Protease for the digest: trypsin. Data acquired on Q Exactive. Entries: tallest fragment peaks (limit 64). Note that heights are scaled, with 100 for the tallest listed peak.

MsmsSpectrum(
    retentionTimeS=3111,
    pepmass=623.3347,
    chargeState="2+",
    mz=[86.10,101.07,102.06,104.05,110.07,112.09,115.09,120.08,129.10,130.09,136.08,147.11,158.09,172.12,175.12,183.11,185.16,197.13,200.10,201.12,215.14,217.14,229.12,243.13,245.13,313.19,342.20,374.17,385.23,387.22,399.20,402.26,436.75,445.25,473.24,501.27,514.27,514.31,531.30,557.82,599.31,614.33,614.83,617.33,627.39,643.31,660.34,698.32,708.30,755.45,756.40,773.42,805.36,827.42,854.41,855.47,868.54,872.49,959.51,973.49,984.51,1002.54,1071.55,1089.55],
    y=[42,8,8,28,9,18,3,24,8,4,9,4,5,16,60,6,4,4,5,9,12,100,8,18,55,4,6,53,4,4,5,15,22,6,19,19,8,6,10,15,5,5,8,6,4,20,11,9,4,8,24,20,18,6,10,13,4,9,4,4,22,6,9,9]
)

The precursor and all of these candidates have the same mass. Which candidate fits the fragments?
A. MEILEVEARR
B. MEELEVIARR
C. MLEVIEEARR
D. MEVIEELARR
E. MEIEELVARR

C
Matched b and y ions: 8 for A, 4 for B, 14 for C, 7 for D and 7 for E.

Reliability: near certain
Ions assigned: 86.10 (immonium L/I), 102.06 (immonium E), 104.05 (immonium M), 112.09 (immonium R-17), 158.09 (y1-17), 175.12 (y1), 201.12 (int(EV-28)), 215.14 (int(LE-28)), 217.14 (a2), 229.12 (int(EV)), 243.13 (int(LE)), 245.13 (b2), 342.20 (int(LEV)), 374.17 (b3), 385.23 (y3-17), 387.22 (y6(2+)), 402.26 (y3), 436.75 (y7(2+)), 445.25 (a4), 473.24 (b4), 501.27 (y8(2+)), 514.27 (y4-17), 531.30 (y4), 557.82 (y9(2+)), 614.33 (prec-18(2+)), 614.83 (prec-17(2+)), 643.31 (y5-17), 660.34 (y5), 756.40 (y6-17), 773.42 (y6), 855.47 (y7-17), 872.49 (y7), 984.51 (y8-17), 1071.55 (b9)